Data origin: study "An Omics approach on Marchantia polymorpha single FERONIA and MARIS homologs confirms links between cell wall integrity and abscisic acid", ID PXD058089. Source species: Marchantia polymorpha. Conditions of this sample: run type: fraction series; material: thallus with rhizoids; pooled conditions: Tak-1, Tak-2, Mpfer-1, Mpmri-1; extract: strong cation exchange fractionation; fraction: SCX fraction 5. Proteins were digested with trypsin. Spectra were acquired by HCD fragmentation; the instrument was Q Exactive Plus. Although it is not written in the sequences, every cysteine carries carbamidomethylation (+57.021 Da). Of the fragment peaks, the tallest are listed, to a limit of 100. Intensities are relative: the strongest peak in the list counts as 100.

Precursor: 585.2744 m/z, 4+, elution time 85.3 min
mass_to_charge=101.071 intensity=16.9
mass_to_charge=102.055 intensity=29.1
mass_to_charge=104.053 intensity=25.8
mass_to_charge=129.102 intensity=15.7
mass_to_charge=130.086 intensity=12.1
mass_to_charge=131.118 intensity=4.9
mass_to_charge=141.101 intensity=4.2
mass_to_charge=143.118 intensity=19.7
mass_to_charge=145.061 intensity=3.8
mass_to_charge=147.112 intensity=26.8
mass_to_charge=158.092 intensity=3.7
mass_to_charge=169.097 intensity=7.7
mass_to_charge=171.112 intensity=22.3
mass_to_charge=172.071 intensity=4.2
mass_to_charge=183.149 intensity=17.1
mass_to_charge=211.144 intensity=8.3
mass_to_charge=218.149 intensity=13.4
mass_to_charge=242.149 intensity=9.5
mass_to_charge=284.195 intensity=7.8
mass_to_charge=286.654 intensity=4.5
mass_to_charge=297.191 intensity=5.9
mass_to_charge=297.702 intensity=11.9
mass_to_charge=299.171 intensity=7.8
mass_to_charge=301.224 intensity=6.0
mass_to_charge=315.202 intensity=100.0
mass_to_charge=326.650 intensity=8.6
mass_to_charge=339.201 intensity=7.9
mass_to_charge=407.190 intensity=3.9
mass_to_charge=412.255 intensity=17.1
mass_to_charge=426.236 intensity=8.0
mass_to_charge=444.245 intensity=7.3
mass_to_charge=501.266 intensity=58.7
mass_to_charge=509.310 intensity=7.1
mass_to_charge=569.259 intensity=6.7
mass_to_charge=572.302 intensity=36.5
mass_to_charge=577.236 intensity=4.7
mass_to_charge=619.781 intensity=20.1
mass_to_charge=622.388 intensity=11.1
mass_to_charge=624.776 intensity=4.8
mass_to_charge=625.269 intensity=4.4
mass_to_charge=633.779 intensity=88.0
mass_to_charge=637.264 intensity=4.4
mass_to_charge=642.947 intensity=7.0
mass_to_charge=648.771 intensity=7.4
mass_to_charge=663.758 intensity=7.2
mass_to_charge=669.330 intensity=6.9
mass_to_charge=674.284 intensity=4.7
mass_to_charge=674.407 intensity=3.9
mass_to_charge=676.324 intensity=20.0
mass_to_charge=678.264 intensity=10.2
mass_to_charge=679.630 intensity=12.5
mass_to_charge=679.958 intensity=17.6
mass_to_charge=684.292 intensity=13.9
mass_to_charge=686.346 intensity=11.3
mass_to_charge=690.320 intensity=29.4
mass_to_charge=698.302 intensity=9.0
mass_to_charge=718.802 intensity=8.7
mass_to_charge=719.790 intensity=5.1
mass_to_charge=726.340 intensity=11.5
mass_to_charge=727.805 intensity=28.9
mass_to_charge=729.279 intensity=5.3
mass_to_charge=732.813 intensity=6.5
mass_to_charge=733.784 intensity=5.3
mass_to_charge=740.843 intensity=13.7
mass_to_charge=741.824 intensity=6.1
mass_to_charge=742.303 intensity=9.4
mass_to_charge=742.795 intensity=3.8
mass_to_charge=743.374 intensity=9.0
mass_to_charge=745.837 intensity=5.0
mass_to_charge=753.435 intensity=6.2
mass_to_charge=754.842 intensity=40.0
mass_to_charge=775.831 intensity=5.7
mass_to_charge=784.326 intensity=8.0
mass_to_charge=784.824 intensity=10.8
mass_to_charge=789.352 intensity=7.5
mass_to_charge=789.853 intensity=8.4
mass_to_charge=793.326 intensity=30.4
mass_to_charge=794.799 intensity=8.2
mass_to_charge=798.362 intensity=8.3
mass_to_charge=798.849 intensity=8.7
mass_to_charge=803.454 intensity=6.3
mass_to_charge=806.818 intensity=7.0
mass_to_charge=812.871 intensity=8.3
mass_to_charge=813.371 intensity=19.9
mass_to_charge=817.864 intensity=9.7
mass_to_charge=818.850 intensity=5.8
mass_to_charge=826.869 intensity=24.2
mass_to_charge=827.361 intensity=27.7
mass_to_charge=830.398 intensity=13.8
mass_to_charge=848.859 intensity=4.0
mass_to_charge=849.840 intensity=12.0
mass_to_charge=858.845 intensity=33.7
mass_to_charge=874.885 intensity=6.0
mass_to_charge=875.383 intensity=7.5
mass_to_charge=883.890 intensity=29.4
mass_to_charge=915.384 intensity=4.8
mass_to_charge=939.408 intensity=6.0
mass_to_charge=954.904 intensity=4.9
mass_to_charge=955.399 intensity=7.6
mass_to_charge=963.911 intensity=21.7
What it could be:
  LGIQPIMMSAGELESGNAGEPAK + a calcium ion in place of two protons (+37.947 Da) (site open)	90%
Precursor neutral mass: 2337.068 Da
Assignments:
147.112 y1
218.149 y2
315.202 y3
444.245 y4
501.266 y5
572.302 y6
286.654 y6^2
686.346 y7
743.374 y8
830.398 y9
648.771 y13^2
684.292 y14^2
727.805 y15^2
793.326 y16^2
858.845 y17^2
915.384 y18^2
963.911 y19^2
171.112 b2
284.195 b3
412.255 b4
509.310 b5
622.388 b6
753.435 b7
129.102 y1-18
130.086 y1-17
297.191 y3-18
426.236 y4-18
726.340 y8-17
813.371 y9-17
407.190 y9-17^2
718.802 y15-18^2
784.326 y16-18^2
849.840 y17-18^2
954.904 y19-18^2
955.399 y19-17^2
143.118 a2
141.101 int. PA-28
145.061 int. SG
169.097 int. PA
172.071 int. GN
183.149 int. PI-28
211.144 int. PI
242.149 int. IQ
299.171 int. GIQ
339.201 int. IQP
101.071 imm. Q
102.055 imm. E
104.053 imm. M
784.824 y16-18^2 isotope